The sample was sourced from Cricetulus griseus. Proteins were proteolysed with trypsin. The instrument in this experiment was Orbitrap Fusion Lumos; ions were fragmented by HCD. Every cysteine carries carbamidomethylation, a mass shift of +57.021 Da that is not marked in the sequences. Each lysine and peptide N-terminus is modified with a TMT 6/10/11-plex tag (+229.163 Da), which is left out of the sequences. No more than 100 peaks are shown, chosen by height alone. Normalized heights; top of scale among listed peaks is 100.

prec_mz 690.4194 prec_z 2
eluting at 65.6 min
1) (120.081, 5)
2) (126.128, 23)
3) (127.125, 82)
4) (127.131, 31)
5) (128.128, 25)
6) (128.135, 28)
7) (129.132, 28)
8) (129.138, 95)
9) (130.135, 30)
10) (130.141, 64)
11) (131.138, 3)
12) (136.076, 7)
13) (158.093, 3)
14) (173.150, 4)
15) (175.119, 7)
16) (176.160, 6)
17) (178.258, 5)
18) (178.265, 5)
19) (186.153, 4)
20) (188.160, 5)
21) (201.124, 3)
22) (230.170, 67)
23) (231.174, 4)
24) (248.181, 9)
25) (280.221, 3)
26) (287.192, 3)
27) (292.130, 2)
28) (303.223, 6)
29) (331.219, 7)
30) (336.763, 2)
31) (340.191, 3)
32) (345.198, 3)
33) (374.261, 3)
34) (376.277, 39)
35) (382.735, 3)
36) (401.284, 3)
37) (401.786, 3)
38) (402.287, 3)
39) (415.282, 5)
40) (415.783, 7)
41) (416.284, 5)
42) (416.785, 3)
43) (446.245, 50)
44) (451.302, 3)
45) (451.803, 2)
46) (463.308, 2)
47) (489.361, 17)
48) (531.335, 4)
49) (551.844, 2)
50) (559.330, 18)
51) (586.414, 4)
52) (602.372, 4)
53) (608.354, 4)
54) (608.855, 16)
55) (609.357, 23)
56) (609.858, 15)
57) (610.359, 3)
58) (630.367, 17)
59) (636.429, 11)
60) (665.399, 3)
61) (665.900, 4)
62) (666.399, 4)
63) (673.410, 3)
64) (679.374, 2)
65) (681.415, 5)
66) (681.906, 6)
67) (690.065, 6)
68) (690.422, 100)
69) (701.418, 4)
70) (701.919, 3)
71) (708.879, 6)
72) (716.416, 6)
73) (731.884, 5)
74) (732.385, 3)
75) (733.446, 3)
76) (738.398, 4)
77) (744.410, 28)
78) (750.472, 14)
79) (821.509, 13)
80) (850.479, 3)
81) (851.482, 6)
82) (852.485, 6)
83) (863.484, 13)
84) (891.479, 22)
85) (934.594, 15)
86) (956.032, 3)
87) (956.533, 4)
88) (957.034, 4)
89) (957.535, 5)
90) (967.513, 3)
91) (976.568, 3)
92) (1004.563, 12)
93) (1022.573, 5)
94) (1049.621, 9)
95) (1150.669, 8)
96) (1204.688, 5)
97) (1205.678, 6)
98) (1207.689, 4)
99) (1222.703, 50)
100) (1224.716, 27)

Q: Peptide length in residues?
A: It has 8 residues.

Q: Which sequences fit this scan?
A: TDLANFLK (confidence 99%)

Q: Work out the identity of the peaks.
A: {"120.081": "immonium F", "126.128": "tag reporter", "127.125": "tag reporter", "127.131": "tag reporter", "128.128": "tag reporter", "128.135": "tag reporter", "129.132": "tag reporter", "129.138": "tag reporter", "130.135": "tag reporter", "130.141": "tag reporter", "131.138": "tag reporter", "230.170": "intact tag", "231.174": "intact tag iso1", "303.223": "a1+", "331.219": "b1+", "376.277": "y1+", "446.245": "b2+", "489.361": "y2+", "531.335": "a3+", "559.330": "b3+", "602.372": "a4+", "630.367": "b4+", "636.429": "y3+", "681.415": "parent-H2O++", "681.906": "parent-NH3++", "690.422": "parent++", "716.416": "a5+", "733.446": "y4-NH3+", "744.410": "b5+", "750.472": "y4+", "821.509": "y5+", "863.484": "a6+", "891.479": "b6+", "934.594": "y6+", "976.568": "a7+", "1004.563": "b7+", "1049.621": "y7+"}

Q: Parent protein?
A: Protein S100-A9 (LOC100772014, G3I8A9), residues 44 to 51.

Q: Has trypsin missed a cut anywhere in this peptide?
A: No missed sites.